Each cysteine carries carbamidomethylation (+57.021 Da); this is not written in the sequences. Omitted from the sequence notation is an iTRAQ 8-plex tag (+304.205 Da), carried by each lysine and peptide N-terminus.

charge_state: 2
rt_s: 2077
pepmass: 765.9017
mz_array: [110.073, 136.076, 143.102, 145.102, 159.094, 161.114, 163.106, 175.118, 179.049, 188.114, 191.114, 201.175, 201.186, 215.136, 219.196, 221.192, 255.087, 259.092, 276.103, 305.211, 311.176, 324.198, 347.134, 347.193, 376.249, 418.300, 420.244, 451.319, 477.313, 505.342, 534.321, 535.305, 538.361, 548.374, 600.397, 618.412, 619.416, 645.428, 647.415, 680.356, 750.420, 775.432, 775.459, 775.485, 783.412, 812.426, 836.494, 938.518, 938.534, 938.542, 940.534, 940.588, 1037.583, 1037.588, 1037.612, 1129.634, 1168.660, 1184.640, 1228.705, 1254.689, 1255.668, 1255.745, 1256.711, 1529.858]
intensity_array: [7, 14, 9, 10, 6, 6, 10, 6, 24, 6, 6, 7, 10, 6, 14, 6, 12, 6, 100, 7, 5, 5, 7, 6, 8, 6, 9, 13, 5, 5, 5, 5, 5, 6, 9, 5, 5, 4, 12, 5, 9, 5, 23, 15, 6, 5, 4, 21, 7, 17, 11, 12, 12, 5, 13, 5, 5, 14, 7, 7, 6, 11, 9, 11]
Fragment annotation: y_1+ at 179.049; y_2+ at 276.103; y_3+ at 347.134; b_1+ at 376.249; b_3+ at 534.321; b_4+ at 647.415; b_5+ at 775.459; b_6+ at 938.518; b_7+ at 1037.588; b_8+ at 1184.640; immonium Y at 136.076; whole tag at 305.211
Candidates:
  ATGIQYVFAPC (prob. 99%)
Mods: only the fixed ones; Elemental formula: C63[13C]7H107N16[15N]O19S; Backbone bonds with an ion: 9 of 10; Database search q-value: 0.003; Termini: one end was not made by the enzyme; Order not shown by the fragments: T2-G3

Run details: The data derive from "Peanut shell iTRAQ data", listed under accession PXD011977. Taxonomy: Arachis hypogaea. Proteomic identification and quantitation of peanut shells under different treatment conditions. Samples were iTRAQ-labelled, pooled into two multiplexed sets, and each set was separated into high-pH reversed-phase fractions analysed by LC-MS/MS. The sample: run type: fraction series; material: shell; extract: high-pH reversed-phase peptide fraction; itraq channels: mixed treatment conditions. Proteolysis: trypsin. The mass spectrometer was TripleTOF 5600.